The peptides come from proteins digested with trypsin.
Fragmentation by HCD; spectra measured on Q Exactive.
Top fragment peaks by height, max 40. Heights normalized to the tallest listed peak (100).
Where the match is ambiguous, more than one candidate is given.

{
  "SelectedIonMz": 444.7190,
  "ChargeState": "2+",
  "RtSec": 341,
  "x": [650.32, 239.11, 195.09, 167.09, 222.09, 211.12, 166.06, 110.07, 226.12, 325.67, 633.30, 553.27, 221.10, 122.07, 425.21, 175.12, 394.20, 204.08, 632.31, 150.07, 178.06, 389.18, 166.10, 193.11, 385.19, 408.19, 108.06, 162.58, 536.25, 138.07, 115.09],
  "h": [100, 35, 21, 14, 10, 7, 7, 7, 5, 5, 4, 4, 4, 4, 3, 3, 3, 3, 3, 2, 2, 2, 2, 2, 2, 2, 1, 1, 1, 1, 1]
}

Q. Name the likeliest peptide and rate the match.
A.
  THPQYSR 99%

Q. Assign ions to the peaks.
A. 110.07 = immonium H | 175.12 = y(1) | 211.12 = a(2) | 221.10 = b(2)-H2O | 226.12 = int(PQ) | 239.11 = b(2) | 325.67 = y(5)(2+) | 385.19 = y(6)-H2O(2+) | 389.18 = int(PQY) | 394.20 = y(6)(2+) | 408.19 = y(3)-NH3 | 425.21 = y(3) | 536.25 = y(4)-NH3 | 553.27 = y(4) | 632.31 = y(5)-H2O | 633.30 = y(5)-NH3 | 650.32 = y(5)

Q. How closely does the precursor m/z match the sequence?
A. Since the calculated m/z is 444.7198, the error works out to -1.7 ppm.

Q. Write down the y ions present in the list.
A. y1, y3, y4, y5 and y6.

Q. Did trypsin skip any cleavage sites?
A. Missed sites: 0.